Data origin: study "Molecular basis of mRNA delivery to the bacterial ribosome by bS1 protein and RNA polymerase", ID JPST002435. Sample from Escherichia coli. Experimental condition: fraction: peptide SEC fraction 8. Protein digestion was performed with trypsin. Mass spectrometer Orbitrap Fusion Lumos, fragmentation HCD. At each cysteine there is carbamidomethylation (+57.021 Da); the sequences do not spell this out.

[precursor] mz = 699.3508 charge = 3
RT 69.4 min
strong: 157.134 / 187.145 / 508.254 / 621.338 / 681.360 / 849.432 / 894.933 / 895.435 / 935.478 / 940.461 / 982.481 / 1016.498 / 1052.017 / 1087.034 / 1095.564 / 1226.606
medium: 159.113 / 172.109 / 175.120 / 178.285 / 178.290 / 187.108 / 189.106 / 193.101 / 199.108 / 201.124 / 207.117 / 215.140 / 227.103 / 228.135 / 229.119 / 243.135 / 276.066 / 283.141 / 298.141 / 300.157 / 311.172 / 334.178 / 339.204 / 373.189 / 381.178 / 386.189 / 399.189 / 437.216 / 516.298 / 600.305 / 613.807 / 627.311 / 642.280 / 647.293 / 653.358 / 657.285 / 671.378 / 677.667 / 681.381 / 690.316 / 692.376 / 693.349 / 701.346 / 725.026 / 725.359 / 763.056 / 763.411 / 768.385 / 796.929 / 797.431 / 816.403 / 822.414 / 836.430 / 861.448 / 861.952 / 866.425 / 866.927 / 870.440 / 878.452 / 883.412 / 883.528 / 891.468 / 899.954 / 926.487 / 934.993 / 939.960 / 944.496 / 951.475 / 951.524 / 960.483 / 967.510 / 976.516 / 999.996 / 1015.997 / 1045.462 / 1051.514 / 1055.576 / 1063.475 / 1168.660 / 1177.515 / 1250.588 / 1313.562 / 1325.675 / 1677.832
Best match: PEATPFQVMIVDDHPLMR, high
Mods: none
Chemical formula: C93H146N24O27S2
Theoretical neutral mass: 2095.0231 Da
Error: +3.6 ppm
Intensity explained: 24%
Backbone bonds with an ion: 13 of 17
Source protein: Nitrate/nitrite response regulator protein NarP (narP, P31802)
Residues: 2-19
Protein's organism: Escherichia coli
Order taken from the database: P5-Q7, P15-M17
Peak annotations: y1+ at 175.120, a2+ at 199.108, b2+ at 227.103, b3+ at 298.141, internal PFQ at 373.189, b4-H2O+ at 381.178, b4+ at 399.189, y4+ at 516.298, y15+++ at 600.305, y10++ at 613.807, y5+ at 653.358, precursor-H2O+++ at 693.349, y6+ at 768.385, y14++ at 849.432, b8+ at 870.440, y7+ at 883.412, y15++ at 899.954, y16++ at 935.478, y8+ at 982.481, y17++ at 999.996, y9+ at 1095.564, y10+ at 1226.606, y11+ at 1325.675